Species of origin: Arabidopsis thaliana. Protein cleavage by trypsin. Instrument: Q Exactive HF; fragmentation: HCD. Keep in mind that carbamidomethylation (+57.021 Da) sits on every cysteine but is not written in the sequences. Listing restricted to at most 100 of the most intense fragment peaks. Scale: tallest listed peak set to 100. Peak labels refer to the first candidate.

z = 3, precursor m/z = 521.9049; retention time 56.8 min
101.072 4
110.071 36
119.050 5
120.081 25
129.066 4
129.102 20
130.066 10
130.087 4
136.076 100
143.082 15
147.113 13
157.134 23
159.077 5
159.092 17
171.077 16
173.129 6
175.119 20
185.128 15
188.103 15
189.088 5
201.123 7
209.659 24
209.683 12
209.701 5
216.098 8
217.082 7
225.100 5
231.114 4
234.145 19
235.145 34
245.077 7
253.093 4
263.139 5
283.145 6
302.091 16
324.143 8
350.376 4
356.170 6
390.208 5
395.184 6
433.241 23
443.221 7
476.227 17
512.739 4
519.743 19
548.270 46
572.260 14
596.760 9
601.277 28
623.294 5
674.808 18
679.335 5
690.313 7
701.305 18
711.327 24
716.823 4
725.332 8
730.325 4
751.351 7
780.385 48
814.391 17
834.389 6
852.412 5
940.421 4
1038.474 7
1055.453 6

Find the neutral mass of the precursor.
That works out to 1562.693 Da: (m/z − 1.00728) × 3.

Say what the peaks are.
175.119 → y1 +R
443.221 → y3 +HM
572.260 → y4 +E
701.305 → y5 +E
814.391 → y6 +L
476.227 → y7^2 +H
1038.474 → y8 +S
519.743 → y8^2
601.277 → y9^2 +Y
674.808 → y10^2 +F
725.332 → y11^2 +T
216.098 → b2 +NT
716.823 → y11-NH3^2
188.103 → a2
110.071 → immonium H
120.081 → immonium F
136.076 → immonium Y

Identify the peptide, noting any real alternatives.
NTFYSHLEEHMR (almost certain, 99%)

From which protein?
TBCC domain-containing protein 1 (AXX17_At3g52470, A0A178VHF8), residues 464 to 475 (other genes whose proteins hold it: 5).

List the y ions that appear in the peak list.
y1, y3, y4, y5, y6, y7, y8, y9, y10 and y11.

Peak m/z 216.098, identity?
You are looking at b2 at m/z 216.098, which corresponds to the first 2 residues (NT), charge 1+.

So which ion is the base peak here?
The identity of the m/z 136.076 peak is immonium Y: the immonium ion of tyrosine.